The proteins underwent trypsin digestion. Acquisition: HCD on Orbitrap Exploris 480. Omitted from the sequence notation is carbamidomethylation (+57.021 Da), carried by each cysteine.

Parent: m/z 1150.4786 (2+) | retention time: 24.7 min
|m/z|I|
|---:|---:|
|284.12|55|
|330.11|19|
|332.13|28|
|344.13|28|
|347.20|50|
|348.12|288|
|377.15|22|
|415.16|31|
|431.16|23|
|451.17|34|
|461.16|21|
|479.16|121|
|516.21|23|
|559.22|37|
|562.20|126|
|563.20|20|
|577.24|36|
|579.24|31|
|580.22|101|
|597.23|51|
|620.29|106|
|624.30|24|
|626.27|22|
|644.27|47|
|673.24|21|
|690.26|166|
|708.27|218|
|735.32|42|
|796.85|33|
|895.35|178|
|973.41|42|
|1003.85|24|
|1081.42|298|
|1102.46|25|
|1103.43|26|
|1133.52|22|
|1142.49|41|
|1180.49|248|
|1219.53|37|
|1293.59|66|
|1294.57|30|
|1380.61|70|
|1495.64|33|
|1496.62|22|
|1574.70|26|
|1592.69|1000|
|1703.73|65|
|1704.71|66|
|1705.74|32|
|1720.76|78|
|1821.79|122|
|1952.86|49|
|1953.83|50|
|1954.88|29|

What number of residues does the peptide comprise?
A total of 20 residues.

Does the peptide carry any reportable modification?
Yes, it carries oxidation on M1.

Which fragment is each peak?
347.20: y3 +AEK; 620.29: y6 +GSE; 735.32: y7 +D; 895.35: y8 +C; 1081.42: y9 +W; 1180.49: y10 +V; 1293.59: y11 +I; 1380.61: y12 +S; 1495.64: y13 +D; 1592.69: y14 +P; 796.85: y14++; 1720.76: y15 +Q; 1821.79: y16 +T; 1952.86: y17 +M; 348.12: b3 +M[Oxidation]AE; 479.16: b4 +M; 580.22: b5 +T; 708.27: b6 +Q; 1219.53: b11; 1703.73: y15-NH3; 284.12: b3-CH4SO; 330.11: b3-H2O; 415.16: b4-CH4SO; 461.16: b4-H2O; 516.21: b5-CH4SO; 562.20: b5-H2O; 644.27: b6-CH4SO; 690.26: b6-H2O; 1102.46: b10-H2O; 1103.43: b10-NH3; 451.17: a4; 332.13: internal-AEM

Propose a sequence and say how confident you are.
M[Oxidation]AEMTQPDSIVWCDGSEAEK
Certainty: 95%
Lower-ranked matches: none in contention

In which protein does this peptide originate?
Phosphoenolpyruvate carboxykinase [GTP] (pckG, Q1DCV2), residues 27 to 46.

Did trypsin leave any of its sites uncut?
Missed sites: 0.

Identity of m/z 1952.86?
It is y17 at m/z 1952.86: the last 17 residues (MTQPDSIVWCDGSEAEK), charge 1+.

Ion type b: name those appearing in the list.
b3, b4, b5, b6 and b11.